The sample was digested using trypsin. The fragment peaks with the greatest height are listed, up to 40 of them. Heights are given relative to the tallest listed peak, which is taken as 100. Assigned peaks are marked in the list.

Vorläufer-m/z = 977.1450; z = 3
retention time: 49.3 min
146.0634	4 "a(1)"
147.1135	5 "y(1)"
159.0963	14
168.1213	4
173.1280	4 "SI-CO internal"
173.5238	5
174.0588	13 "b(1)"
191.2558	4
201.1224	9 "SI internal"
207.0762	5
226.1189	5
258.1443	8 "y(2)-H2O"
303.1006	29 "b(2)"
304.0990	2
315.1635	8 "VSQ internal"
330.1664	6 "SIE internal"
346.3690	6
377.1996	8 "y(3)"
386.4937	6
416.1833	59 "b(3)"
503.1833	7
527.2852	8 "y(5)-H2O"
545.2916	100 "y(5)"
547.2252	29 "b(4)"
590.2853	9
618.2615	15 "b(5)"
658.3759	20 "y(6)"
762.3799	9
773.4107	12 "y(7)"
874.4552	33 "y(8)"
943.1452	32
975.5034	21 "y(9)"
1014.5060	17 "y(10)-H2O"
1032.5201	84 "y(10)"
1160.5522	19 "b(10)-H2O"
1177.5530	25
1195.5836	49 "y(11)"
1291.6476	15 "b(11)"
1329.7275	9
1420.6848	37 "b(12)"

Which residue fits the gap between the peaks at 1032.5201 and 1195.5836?
Observed 163.0635, residue mass 163.0633, matched to tyrosine (Y).

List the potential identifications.
[+42.0106]-MELMAKPTFSIEVSQYGTTDLPATEK
How sure: 99%

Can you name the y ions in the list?
y1, y3, y5, y6, y7, y8, y9, y10 and y11.

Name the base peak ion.
The signal at m/z 545.2916 is annotated y(5): the last 5 residues (PATEK), charge 1+.